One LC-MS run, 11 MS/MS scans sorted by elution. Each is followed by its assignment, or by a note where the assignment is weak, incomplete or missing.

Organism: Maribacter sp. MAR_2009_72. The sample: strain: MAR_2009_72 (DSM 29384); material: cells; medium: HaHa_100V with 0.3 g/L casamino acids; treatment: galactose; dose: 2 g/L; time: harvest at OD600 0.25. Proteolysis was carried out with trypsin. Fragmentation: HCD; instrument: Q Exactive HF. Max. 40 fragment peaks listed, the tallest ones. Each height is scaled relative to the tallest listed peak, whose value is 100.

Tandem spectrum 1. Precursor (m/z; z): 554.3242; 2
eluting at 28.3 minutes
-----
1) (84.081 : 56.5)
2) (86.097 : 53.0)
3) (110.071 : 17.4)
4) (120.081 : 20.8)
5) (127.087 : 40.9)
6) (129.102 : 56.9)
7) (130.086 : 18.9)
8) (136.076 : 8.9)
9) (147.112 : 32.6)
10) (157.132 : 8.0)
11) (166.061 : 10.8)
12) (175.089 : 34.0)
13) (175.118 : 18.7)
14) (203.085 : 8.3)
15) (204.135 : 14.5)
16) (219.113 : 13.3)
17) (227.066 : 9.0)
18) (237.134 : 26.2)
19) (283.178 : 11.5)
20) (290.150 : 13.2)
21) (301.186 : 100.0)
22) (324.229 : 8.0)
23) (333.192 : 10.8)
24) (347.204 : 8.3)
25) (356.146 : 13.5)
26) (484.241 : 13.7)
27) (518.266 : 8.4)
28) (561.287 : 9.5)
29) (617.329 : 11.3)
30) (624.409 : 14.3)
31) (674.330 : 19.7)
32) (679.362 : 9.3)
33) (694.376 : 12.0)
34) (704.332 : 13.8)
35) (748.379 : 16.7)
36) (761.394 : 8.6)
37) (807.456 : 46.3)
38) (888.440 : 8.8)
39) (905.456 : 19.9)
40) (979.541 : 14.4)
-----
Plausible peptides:
1. KPE(+14.02)DPILPGK (confidence 0.75)
2. KPED(+14.02)PILPGK (confidence 0.15)
These differ only in where the modification sits.
Peak labels for the first candidate: 301.19: y(3), 129.10: y(1)-H2O, 84.08: imm(K-NH3), 86.10: imm(L/I), 807.46: b(7), 147.11: y(1), 130.09: y(1)-NH3, 204.14: y(2), 979.54: y(9), 624.41: y(6), 484.24: b(4), 356.15: int PE(+14.02)D, 694.38: b(6), 283.18: y(3)-H2O, 679.36: int PE(+14.02)DPIL, 324.23: int PIL

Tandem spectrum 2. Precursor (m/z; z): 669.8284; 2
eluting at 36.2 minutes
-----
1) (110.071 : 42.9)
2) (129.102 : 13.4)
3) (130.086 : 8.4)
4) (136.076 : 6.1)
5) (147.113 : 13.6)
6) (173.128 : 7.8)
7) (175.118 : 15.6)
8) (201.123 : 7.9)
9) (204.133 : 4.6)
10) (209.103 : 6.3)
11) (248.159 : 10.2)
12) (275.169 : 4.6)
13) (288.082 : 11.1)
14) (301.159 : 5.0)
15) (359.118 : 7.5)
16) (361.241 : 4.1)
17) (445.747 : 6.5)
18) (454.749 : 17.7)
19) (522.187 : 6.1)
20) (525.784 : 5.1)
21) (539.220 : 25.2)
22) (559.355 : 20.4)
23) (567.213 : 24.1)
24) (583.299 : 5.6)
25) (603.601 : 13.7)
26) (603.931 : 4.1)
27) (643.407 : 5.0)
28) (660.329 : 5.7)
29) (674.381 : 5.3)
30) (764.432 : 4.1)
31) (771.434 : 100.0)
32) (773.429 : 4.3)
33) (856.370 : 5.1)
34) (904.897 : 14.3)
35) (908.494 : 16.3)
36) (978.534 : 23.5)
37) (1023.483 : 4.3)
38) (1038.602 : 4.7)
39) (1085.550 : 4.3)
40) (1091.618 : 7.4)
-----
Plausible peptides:
1. GDDAAHPDLSAIR isolated at M+1 (confidence 0.99)
Peak labels: 771.43: y(7), 110.07: imm(H), 539.22: a(6), 567.21: b(6), 559.36: y(5), 454.75: y(8)^2, 908.49: y(8), 175.12: y(1), 288.08: b(3), 201.12: int LS, 173.13: int LS-CO, 359.12: b(4), 445.75: y(8)-H2O^2, 209.10: int AH, 583.30: y(11)^2, 674.38: y(6), 525.78: y(10)^2

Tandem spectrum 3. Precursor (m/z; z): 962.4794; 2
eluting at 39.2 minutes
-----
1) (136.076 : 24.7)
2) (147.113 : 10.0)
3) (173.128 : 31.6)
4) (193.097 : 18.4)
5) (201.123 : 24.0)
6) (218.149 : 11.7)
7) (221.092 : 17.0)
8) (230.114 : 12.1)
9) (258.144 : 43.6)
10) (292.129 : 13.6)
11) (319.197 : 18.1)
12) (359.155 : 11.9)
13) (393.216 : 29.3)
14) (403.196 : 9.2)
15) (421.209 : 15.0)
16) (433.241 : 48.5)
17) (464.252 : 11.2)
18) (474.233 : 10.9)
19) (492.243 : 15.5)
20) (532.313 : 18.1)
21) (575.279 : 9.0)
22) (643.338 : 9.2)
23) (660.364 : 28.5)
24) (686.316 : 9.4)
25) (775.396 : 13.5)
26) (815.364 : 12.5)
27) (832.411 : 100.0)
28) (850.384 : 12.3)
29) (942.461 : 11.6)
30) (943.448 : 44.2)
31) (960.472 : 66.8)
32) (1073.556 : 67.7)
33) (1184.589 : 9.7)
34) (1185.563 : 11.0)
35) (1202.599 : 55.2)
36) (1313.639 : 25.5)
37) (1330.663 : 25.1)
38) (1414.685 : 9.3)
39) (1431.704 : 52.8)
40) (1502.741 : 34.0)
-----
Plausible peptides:
1. SLGYATQEIQGDQVNTAK isolated at M+1 (confidence 0.99)
Peak labels: 832.41: y(8), 1073.56: y(10), 960.47: y(9), 1202.60: y(11), 1431.70: y(13), 433.24: y(4), 943.45: y(9)-NH3, 258.14: b(3), 1502.74: y(14), 173.13: a(2), 660.36: y(6), 1313.64: y(12)-NH3, 1330.66: y(12), 136.08: imm(Y), 201.12: b(2), 193.10: int GY-CO, 532.31: y(5), 319.20: y(3), 221.09: int GY, 492.24: b(5), 421.21: b(4), 292.13: int GYA, 775.40: y(7), 850.38: b(8), 230.11: int TQ, 359.16: int TQE, 218.15: y(2), 942.46: y(9)-H2O, 464.25: a(5), 1185.56: y(11)-NH3, 474.23: b(5)-H2O, 147.11: y(1), 1184.59: y(11)-H2O, 1414.69: y(13)-NH3, 643.34: y(6)-NH3, 403.20: b(4)-H2O, 575.28: b(6)-H2O

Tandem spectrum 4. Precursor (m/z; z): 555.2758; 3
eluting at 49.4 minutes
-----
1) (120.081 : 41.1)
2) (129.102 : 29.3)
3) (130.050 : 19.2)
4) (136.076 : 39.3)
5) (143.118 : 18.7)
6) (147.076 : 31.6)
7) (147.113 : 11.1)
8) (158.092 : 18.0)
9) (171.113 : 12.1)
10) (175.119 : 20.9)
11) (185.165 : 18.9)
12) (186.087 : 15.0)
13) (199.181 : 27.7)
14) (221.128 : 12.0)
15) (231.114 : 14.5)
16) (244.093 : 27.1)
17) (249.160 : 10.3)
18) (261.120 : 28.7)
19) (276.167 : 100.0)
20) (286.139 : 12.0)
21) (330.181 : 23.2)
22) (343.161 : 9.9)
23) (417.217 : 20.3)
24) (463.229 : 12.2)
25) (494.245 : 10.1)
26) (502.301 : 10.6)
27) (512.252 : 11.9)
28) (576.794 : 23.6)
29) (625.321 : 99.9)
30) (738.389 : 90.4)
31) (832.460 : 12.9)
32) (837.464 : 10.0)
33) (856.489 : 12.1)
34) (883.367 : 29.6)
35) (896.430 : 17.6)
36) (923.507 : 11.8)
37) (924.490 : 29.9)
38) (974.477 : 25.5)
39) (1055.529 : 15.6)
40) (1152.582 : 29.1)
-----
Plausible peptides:
1. AGIGDPPMSVPHLDTR isolated at M+1 (confidence 0.90)
Peak labels: 276.17: y(2), 625.32: y(11)^2, 738.39: y(6), 924.49: y(8), 1152.58: y(10), 576.79: y(10)^2, 175.12: y(1), 143.12: int GI-CO, 158.09: y(1)-NH3, 1055.53: y(9), 463.23: int PHLD, 171.11: int GI, 286.14: int IGD, 512.25: int PPMSV, 837.46: y(7), 343.16: int GIGD

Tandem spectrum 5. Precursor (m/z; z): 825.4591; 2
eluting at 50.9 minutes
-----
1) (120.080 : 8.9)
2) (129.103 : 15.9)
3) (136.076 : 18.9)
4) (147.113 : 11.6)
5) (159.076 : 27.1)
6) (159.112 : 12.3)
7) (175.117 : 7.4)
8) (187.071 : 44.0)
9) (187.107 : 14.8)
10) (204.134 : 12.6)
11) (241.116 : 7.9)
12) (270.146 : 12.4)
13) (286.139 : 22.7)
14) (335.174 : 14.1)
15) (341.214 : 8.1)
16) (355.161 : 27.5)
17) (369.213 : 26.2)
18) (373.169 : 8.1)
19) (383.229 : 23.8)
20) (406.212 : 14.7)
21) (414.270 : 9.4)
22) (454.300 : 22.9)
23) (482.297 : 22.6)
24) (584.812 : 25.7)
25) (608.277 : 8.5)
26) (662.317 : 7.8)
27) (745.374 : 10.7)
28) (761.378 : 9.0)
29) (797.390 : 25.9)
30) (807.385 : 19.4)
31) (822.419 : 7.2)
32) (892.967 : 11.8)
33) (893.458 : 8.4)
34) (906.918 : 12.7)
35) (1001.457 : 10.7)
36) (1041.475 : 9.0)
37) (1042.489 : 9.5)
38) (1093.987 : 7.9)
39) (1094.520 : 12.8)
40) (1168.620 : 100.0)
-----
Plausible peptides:
1. LPTAVPPQTLVAN(+0.98)AEK (confidence 0.20)
2. LPTAVPPQ(+0.98)TLVANAEK (confidence 0.15)
3. none of these (confidence 0.65)
These differ only in where the modification sits.
Peak labels for the first candidate: 1168.62: y(11), 369.21: int PTAV, 584.81: y(11)^2, 383.23: b(4), 454.30: a(5), 286.14: int VAN(+0.98), 482.30: b(5), 129.10: y(1)-H2O, 270.15: int PTA, 147.11: y(1)

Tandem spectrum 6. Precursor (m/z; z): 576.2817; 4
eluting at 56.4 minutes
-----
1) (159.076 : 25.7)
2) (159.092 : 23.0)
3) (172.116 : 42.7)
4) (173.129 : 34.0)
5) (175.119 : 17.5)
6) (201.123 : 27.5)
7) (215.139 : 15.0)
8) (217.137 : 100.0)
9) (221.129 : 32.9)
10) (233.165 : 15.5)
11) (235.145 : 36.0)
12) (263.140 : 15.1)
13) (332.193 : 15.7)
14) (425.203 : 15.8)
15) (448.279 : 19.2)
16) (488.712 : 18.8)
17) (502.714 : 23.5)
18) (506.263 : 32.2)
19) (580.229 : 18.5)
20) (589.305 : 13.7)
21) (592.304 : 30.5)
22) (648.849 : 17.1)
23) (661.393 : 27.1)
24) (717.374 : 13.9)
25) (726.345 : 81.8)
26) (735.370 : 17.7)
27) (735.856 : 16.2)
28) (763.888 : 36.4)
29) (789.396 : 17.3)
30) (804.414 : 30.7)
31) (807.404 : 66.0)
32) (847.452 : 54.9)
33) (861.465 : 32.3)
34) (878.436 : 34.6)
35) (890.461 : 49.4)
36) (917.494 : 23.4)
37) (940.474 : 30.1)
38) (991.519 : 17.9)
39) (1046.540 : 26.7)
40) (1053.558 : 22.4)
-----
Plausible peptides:
1. MIASLHDDNNHITIPGFYDK isolated at M+1 (confidence 0.60)
2. none of these (confidence 0.40)
Peak labels: 217.14: a(2), 726.35: y(6), 940.47: y(8), 1053.56: y(9), 425.20: y(3)

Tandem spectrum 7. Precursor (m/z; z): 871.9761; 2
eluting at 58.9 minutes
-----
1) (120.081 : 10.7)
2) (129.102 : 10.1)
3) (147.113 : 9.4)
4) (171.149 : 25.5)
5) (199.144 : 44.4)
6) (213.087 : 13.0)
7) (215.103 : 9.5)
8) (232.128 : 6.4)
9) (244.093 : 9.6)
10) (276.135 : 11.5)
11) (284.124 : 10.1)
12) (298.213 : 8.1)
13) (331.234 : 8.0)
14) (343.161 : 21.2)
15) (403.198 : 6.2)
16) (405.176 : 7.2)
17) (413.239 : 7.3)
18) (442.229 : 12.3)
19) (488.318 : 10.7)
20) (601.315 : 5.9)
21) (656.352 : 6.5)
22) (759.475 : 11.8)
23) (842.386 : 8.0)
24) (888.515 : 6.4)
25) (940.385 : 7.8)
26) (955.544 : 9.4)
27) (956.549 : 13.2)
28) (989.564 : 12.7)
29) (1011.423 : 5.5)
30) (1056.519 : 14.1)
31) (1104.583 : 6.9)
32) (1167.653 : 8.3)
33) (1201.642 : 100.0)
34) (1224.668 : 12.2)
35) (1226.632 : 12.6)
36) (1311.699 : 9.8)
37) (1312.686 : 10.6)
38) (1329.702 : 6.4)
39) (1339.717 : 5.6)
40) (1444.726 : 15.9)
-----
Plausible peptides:
1. VVVDQPDTESAISILR isolated at M+1 (confidence 0.99)
Peak labels: 1201.64: y(11), 199.14: b(2), 171.15: a(2), 343.16: int VDQ, 1444.73: y(13), 213.09: int PD, 989.56: y(9), 442.23: int VVDQ, 759.48: y(7), 488.32: y(4), 1312.69: y(12)-NH3, 1311.70: y(12)-H2O, 244.09: int DQ, 215.10: int VD, 298.21: b(3), 413.24: b(4), 1104.58: y(10), 656.35: y(12)-H2O^2, 1329.70: y(12), 888.52: y(8)

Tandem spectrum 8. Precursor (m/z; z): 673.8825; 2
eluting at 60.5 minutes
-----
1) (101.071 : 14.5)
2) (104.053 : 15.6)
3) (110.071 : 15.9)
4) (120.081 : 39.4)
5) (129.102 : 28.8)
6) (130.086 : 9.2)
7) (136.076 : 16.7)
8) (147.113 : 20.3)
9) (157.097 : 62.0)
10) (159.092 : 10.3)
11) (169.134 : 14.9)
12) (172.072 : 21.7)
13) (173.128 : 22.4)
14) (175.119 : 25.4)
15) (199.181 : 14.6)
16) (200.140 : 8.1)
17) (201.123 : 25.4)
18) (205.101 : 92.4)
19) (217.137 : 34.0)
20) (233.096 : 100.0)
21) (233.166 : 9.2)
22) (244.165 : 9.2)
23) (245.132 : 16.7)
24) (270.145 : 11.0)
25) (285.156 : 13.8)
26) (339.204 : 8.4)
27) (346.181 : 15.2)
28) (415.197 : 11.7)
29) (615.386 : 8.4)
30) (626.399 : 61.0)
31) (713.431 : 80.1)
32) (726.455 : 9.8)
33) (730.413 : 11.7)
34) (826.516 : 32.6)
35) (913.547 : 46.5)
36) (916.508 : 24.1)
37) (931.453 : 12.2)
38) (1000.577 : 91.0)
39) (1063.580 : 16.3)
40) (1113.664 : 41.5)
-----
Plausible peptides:
1. TMLSSLSPLQIR isolated at M+1 (confidence 0.99)
Peak labels: 233.10: b(2), 205.10: a(2), 1000.58: y(9), 713.43: y(6), 626.40: y(5), 913.55: y(8), 1113.66: y(10), 217.14: int ML-CO, 826.52: y(7), 201.12: int LS, 175.12: y(1), 173.13: int LS-CO, 245.13: int ML, 104.05: imm(M), 346.18: b(3), 101.07: imm(Q), 415.20: b(4)-H2O, 339.20: int PLQ

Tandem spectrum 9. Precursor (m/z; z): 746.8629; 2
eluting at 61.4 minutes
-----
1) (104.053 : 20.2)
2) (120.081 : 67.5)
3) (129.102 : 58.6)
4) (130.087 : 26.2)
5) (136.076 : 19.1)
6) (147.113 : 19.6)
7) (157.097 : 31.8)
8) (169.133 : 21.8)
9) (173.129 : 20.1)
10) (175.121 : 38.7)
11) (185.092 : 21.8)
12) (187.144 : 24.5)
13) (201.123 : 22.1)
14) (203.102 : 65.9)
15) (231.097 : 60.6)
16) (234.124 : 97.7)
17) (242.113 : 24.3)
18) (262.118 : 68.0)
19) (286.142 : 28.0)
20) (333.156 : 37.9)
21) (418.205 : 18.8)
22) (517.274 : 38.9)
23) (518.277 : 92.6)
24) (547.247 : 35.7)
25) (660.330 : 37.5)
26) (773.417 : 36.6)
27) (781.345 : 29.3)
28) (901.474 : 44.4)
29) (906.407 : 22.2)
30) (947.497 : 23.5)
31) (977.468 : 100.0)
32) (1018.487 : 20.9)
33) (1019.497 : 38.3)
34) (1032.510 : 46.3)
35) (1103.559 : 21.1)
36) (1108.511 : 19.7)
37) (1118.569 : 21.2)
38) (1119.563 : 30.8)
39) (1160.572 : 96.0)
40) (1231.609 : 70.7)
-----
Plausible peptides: not identified

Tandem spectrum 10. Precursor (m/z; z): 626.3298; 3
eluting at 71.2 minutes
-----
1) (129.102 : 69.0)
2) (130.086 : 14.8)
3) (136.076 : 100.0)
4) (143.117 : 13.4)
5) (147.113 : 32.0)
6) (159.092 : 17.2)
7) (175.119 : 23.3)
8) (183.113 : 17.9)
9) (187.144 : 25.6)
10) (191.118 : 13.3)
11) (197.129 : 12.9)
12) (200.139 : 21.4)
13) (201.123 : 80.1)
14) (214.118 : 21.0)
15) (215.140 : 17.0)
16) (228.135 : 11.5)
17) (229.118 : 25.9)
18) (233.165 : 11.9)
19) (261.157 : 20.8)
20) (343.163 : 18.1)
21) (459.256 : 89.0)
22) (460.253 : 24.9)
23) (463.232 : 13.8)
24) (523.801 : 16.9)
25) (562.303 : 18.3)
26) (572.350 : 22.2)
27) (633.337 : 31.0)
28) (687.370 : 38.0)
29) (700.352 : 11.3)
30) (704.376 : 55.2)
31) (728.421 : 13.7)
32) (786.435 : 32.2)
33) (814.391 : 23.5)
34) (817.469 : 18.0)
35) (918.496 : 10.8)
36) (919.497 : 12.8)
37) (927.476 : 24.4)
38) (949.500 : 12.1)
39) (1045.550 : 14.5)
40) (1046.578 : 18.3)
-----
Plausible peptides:
1. DLDDLKNLYVDIPTGGK isolated at M+1 (confidence 0.99)
Peak labels: 136.08: imm(Y), 459.26: y(5), 201.12: a(2), 129.10: y(1)-H2O, 687.37: y(7), 786.44: y(8), 147.11: y(1), 229.12: b(2), 927.48: b(8), 814.39: b(7), 200.14: int NL-CO, 261.16: y(3), 130.09: y(1)-NH3, 1045.55: y(10)-NH3, 949.50: y(9), 228.14: int NL, 700.35: b(6)

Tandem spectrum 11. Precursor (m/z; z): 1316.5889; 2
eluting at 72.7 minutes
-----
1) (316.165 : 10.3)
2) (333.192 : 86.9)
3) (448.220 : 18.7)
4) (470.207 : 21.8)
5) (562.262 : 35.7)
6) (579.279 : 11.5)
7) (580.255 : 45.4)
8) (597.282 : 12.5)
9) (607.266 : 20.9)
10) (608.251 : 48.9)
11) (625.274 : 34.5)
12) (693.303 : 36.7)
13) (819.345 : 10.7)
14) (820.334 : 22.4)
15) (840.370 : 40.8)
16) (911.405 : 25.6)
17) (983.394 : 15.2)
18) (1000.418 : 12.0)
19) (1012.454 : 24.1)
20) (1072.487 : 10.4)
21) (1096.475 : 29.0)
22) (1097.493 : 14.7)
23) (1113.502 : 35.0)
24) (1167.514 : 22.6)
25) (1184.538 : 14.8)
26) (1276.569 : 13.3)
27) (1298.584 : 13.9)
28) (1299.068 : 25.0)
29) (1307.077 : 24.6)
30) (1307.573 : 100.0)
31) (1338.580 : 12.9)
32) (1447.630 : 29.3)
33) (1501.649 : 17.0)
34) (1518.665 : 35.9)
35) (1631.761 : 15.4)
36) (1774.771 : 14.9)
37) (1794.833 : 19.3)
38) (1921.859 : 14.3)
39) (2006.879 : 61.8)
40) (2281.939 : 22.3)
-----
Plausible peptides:
1. QLMDHPDYLAGNYTTAFMNDWK isolated at M+1 (confidence 0.99)
Peak labels: 1307.57: prec-NH3^2, 333.19: y(2), 2006.88: y(17), 608.25: b(5)-NH3, 840.37: y(6), 693.30: y(5), 1518.67: b(13), 562.26: y(4), 1113.50: b(9), 625.27: b(5), 1447.63: y(12), 1096.48: b(9)-NH3, 911.41: y(7), 1307.08: prec-H2O^2, 1012.45: y(8), 1167.51: b(10)-NH3, 820.33: b(7)-NH3, 2281.94: b(20)-NH3, 470.21: b(4)-H2O, 607.27: b(5)-H2O, 448.22: y(3), 1501.65: b(13)-NH3, 1631.76: y(14), 983.39: b(8)-NH3, 1774.77: b(16)-NH3, 1184.54: b(10), 1921.86: b(17)-NH3, 1276.57: y(10), 1338.58: b(12)-NH3, 597.28: a(5), 1000.42: b(8), 819.35: b(7)-H2O, 1072.49: y(18)^2, 316.17: y(2)-NH3